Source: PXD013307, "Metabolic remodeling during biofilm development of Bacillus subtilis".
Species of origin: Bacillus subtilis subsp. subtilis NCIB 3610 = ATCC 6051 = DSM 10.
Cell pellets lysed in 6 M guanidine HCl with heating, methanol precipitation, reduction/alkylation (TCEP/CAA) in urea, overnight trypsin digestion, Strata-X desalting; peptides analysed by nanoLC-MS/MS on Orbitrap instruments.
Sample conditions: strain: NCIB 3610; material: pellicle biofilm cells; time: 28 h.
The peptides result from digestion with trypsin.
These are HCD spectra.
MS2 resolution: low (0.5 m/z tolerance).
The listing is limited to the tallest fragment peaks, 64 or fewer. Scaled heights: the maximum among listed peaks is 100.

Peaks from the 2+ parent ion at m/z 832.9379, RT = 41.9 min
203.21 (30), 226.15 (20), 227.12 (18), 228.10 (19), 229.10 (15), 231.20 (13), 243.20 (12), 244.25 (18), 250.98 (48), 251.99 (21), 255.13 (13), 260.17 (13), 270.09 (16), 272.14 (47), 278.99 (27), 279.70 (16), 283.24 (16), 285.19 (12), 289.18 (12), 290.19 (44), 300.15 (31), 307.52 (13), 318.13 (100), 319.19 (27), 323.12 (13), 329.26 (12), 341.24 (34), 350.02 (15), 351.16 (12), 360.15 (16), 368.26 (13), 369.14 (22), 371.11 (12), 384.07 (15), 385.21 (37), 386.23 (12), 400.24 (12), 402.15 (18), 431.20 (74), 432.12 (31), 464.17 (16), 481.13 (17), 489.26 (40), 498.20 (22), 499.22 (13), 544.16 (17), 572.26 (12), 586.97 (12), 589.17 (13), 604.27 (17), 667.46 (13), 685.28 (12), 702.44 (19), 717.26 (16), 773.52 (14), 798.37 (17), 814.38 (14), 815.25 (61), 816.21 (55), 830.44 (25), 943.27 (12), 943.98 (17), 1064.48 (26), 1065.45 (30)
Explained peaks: [(250.98, "a2"), (489.26, "y4"), (278.99, "b2"), (830.44, "y7"), (604.27, "y5"), (360.15, "y3"), (717.26, "y6"), (350.02, "b3"), (285.19, "y2-H2O")]
Candidates, best first:
* FMATGDVILIDEGRK (fairly confident)
Calculated monoisotopic mass: 1663.8603 Da
Precursor mass error: +0.5 ppm
Bond coverage: 7 of 14
Measured neutral mass: 1663.861 Da
Order taken from the database: F1-M2, T4-I8, G13-K15